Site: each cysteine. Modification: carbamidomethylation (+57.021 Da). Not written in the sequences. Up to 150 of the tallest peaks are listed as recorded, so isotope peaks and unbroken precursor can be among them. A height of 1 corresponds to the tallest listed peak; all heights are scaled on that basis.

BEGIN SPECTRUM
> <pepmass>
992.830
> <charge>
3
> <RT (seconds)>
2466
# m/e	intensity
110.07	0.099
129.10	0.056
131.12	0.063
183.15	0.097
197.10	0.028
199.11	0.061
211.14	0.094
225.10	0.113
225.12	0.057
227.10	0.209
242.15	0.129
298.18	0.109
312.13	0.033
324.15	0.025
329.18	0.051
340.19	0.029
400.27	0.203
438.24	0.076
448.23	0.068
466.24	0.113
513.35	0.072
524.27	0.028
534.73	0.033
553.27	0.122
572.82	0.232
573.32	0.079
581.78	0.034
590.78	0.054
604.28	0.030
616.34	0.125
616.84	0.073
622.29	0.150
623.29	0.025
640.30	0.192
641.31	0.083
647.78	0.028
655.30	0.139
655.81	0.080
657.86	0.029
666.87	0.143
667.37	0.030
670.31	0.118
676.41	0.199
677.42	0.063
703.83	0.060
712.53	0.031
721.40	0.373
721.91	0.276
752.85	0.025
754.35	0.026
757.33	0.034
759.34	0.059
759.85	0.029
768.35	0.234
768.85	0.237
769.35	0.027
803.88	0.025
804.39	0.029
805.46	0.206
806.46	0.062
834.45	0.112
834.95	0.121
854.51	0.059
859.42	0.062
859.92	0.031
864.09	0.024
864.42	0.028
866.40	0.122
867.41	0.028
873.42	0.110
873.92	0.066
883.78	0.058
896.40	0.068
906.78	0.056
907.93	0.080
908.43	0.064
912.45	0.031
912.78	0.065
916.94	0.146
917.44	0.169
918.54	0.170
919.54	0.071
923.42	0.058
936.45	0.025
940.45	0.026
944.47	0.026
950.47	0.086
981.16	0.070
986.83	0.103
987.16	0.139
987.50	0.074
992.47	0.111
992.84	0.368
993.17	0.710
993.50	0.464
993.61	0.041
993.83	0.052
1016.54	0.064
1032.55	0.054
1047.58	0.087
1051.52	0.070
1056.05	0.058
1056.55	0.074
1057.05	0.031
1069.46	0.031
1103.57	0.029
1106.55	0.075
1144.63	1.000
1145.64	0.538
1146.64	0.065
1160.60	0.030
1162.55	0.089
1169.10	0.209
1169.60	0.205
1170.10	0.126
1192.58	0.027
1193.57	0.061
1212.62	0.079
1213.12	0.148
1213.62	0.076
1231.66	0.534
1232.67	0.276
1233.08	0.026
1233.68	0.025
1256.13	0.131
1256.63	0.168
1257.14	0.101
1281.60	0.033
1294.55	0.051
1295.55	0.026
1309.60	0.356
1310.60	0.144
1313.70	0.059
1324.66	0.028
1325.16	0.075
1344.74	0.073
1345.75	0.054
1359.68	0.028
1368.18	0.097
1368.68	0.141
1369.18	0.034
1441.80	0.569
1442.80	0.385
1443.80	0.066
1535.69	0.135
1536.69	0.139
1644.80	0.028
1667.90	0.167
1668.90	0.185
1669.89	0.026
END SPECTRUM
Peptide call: LQSHSSPEGKEEPEPLSPELEYIPRK [very strong, 99%]
Mods: none; Chemical formula: C131H206N34O45; Explained intensity: 89%; Bond coverage: 21 of 25; Source protein: Probable thioesterase PNKD (PNKD, Q8N490); Location: 41-66
Fragment assignments: y(3) at 400.27, y(4) at 513.35, y(5) at 676.41, y(6) at 805.46, y(7) at 918.54, y(8) at 1047.58, y(9) at 1144.63, y(9)++ at 572.82, y(10) at 1231.66, y(10)++ at 616.34, y(11) at 1344.74, y(12) at 1441.80, y(12)++ at 721.40, y(14) at 1667.90, y(14)++ at 834.45, y(18)++ at 1056.05, y(20)++ at 1169.10, y(21)++ at 1212.62, y(22)++ at 1256.13, y(23)++ at 1324.66, y(24)++ at 1368.18, y(24)+++ at 912.45, b(2) at 242.15, b(3) at 329.18, b(4) at 466.24, b(5) at 553.27, b(6) at 640.30, b(8) at 866.40, b(9) at 923.42, b(10) at 1051.52, b(11)++ at 590.78, b(12) at 1309.60, b(12)++ at 655.30, b(13)++ at 703.83, b(14) at 1535.69, b(14)++ at 768.35, b(16)++ at 873.42, b(17)++ at 916.94, y(1)-H2O at 129.10, b(2)-NH3 at 225.12, b(4)-H2O at 448.23, b(6)-H2O at 622.29, b(11)-H2O at 1162.55, b(11)-H2O++ at 581.78, b(14)-H2O++ at 759.34, b(17)-H2O++ at 907.93, a(4) at 438.24, a(12) at 1281.60, precursor-H2O+++ at 986.83, precursor+++ at 992.84, int. PL-CO at 183.15, int. SH-CO at 197.10, int. PE-CO at 199.11, int. PL at 211.14, int. SH at 225.10, int. PE at 227.10, int. PLS at 298.18, int. SHS at 312.13, int. PEP at 324.15, int. EPL at 340.19, int. PEPLS at 524.27, int. PEGKEE at 670.31, imm(H) at 110.07, y(9)++ isotope at 573.32, y(10)++ isotope at 616.84, b(6)-H2O isotope at 623.29, b(6) isotope at 641.31, b(12)++ isotope at 655.81, y(5) isotope at 677.42, y(12)++ isotope at 721.91, b(14)-H2O++ isotope at 759.85, b(14)++ isotope at 768.85, b(14)++ 2nd isotope at 769.35, y(6) isotope at 806.46, y(14)++ isotope at 834.95, b(8) isotope at 867.41, b(16)++ isotope at 873.92, b(17)-H2O++ isotope at 908.43, y(24)+++ isotope at 912.78, b(17)++ isotope at 917.44, y(7) isotope at 919.54, precursor-H2O+++ isotope at 987.16, precursor-H2O+++ 2nd isotope at 987.50, precursor+++ isotope at 993.17, precursor+++ 2nd isotope at 993.50, precursor+++ 3rd isotope at 993.83, y(18)++ isotope at 1056.55, y(18)++ 2nd isotope at 1057.05, y(9) isotope at 1145.64, y(9) 2nd isotope at 1146.64, y(20)++ isotope at 1169.60, y(20)++ 2nd isotope at 1170.10, y(21)++ isotope at 1213.12, y(21)++ 2nd isotope at 1213.62, y(10) isotope at 1232.67, y(10) 2nd isotope at 1233.68, y(22)++ isotope at 1256.63, y(22)++ 2nd isotope at 1257.14, b(12) isotope at 1310.60, y(23)++ isotope at 1325.16, y(11) isotope at 1345.75, y(24)++ isotope at 1368.68, y(24)++ 2nd isotope at 1369.18, y(12) isotope at 1442.80, y(12) 2nd isotope at 1443.80, b(14) isotope at 1536.69, y(14) isotope at 1668.90, y(14) 2nd isotope at 1669.89

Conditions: Sample origin: Homo sapiens. Experimental condition: strain: HEK293; material: cells; extract: total proteome; method: SILAC labelling; fraction: 01. Peptide fragmentation: HCD.